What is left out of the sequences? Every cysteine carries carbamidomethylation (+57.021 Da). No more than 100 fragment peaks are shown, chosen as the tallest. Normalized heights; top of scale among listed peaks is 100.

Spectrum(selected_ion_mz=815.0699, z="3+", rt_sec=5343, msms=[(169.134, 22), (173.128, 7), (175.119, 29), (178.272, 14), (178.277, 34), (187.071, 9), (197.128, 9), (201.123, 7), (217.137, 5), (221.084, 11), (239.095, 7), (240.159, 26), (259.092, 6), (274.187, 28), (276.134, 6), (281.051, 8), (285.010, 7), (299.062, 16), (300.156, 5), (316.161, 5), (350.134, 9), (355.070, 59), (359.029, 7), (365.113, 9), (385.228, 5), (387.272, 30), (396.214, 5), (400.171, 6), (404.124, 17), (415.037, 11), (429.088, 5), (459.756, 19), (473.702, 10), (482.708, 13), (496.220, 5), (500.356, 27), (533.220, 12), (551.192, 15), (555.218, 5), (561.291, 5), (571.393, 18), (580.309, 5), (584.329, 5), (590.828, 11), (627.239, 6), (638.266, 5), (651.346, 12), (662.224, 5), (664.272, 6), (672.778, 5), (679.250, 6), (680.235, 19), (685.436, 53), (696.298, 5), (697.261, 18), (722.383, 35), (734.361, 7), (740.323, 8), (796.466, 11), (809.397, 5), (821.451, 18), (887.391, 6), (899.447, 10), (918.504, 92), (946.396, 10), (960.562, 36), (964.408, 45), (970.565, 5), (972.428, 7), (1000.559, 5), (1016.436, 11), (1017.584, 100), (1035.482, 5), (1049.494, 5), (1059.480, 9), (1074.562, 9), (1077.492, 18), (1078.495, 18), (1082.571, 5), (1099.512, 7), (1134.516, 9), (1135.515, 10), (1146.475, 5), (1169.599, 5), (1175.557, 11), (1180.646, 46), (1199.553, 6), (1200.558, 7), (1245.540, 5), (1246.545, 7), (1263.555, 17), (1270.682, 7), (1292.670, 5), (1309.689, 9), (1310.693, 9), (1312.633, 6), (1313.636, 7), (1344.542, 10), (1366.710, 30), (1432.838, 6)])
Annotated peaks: y1 (175.119) | y2 (274.187) | y3 (387.272) | y4 (500.356) | y5 (571.393) | y6 (685.436) | y8 (960.562) | y9 (1017.584) | y10 (1180.646) | y10^2+ (590.828) | y11 (1309.689) | y12 (1366.710) | y7-NH3 (796.466) | y9-NH3 (1000.559) | y11-NH3 (1292.670) | LGE internal (300.156) | GEY internal (350.134) | CDQ internal (404.124) | YGFQ internal (496.220) | CDQF internal (551.192) | y11 isotope (1310.693)
Top candidate: NCDQFEK(ac)LGEYGFQNALIVR
Confidence: likely, 75%
Close rivals: (ac)-NCDQFEKLGEYGFQNALIVR (unlikely, 15%)
Source protein: Albumin (ALB, P02769)
Protein positions: 414-433
Organism: Bos taurus
Neutral mass: 2442.188 Da

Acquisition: Sampled organism(s): Saccharomyces cerevisiae. Sample conditions: run type: fraction series; material: purified MCM2-7 double hexamer-Sld3/Sld7 protein complex; treatment: BS3 crosslinking; dose: 5 mM BS3; extract: tryptic peptides, size exclusion enriched crosslinked peptides; fraction: SEC fraction 8. Proteins were subjected to digestion with trypsin. Note that the instrument was Orbitrap Fusion Lumos.